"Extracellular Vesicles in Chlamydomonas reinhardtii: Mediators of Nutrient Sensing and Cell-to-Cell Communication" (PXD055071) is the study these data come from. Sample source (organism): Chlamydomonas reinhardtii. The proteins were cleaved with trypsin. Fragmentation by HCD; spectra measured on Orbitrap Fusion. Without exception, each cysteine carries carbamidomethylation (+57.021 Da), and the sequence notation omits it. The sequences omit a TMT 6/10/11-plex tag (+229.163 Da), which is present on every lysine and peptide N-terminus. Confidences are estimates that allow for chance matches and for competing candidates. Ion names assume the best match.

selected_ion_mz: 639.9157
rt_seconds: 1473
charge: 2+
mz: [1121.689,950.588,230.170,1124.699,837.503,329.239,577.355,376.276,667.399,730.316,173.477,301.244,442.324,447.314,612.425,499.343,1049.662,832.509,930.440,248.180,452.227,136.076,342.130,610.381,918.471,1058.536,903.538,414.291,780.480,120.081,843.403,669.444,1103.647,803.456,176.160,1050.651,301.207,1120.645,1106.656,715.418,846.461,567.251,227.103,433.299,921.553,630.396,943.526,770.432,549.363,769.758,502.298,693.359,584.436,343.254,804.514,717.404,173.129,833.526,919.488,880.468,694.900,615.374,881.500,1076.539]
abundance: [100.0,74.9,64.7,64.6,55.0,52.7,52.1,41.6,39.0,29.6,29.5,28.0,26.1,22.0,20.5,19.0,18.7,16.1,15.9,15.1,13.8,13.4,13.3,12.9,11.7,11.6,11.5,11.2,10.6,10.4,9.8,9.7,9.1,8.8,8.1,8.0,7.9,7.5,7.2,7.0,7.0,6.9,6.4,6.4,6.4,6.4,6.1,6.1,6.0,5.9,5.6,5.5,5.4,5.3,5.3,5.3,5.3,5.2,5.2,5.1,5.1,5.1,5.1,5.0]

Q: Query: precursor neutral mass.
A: A neutral mass of 1277.817 Da follows from (m/z − 1.00728) × 2.

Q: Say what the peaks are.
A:
950.588  y7
230.170  intact tag
837.503  y6
329.239  b1
376.276  y1
667.399  y4
301.244  a1
442.324  b2
447.314  y2
612.425  b4
499.343  b3
832.509  b6
136.076  immonium Y
610.381  y3
903.538  b7
780.480  y5
669.444  b5
584.436  a4
804.514  a6

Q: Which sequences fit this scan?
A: VIGLGYAK
P(correct): 99%
Alternatives: none in contention

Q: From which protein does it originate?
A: Fibrocystin-L (CHLRE_07g340450v5, A0A2K3DKH4), residues 998 to 1005.

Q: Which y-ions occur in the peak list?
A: y1, y2, y3, y4, y5, y6 and y7.